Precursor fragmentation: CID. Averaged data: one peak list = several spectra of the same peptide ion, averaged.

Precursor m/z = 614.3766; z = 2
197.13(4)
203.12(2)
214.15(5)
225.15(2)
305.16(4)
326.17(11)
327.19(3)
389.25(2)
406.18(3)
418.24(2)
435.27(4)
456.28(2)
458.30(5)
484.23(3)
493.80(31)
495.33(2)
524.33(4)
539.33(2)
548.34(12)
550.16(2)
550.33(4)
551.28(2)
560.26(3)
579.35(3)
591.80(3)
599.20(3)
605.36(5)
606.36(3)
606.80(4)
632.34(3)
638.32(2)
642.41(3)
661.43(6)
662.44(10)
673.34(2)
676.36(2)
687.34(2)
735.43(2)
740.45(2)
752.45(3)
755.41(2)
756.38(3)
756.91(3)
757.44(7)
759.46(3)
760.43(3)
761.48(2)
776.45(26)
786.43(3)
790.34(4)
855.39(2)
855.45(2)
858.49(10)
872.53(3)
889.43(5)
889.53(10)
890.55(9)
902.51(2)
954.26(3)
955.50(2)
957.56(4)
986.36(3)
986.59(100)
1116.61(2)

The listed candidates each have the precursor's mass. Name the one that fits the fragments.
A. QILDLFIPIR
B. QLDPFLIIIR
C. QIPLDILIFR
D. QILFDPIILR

QIPLDILIFR, labeled C. Matched b and y ions: 3 for A, 3 for B, 8 for C and 3 for D.

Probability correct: 0.99
Interpreted peaks:
214.15  a2
305.16  y2-NH3
326.17  internal-PLD
418.24  y3-NH3
435.27  y3
493.80  y8^2
548.34  y4
550.33  y9^2
605.36  p-H2O^2
661.43  y5
776.45  y6
889.53  y7
890.55  y7 13C
986.59  y8